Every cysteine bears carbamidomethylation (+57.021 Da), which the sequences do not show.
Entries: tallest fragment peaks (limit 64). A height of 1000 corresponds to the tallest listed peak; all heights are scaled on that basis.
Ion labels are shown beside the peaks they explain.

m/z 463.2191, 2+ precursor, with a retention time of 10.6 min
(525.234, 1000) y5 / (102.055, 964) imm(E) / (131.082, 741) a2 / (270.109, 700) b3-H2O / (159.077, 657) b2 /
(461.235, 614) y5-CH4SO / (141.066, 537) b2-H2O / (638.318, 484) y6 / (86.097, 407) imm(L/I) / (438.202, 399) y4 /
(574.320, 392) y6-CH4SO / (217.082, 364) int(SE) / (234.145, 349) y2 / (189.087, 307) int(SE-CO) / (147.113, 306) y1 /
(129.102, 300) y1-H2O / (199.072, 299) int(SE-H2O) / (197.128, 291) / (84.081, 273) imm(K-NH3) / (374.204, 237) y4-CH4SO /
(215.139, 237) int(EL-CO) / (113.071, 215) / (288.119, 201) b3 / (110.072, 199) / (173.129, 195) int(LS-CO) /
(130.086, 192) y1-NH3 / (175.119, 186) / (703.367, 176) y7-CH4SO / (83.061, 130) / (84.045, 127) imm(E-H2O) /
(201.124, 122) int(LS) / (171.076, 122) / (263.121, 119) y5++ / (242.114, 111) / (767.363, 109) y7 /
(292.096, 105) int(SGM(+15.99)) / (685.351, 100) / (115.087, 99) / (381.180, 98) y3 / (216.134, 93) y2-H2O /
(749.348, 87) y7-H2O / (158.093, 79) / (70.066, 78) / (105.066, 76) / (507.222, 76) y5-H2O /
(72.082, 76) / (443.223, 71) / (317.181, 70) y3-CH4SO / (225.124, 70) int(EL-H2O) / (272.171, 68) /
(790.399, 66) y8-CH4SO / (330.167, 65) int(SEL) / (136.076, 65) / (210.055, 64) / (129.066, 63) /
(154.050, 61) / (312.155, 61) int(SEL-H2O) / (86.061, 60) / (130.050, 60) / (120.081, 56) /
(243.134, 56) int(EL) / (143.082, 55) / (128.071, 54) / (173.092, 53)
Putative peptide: ASELSGM(+15.99)SK
Chance of being right: 99%
Next best: none
Molecular formula: C36H64N10O16S
Mass error: +1.5 ppm
Backbone bonds with an ion: 7 of 8
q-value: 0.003
Protein match: Vesicle-trafficking protein SEC22b (sec-22, Q94241)
Location: 169-177
Observed mass: 924.424 Da
Stretches of unproven order: A1-S2

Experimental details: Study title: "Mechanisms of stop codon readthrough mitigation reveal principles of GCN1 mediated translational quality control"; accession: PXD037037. Species listed for the study: Caenorhabditis elegans and Homo sapiens. The sample was digested using trypsin. Mass spectrometer Q Exactive HF, fragmentation HCD.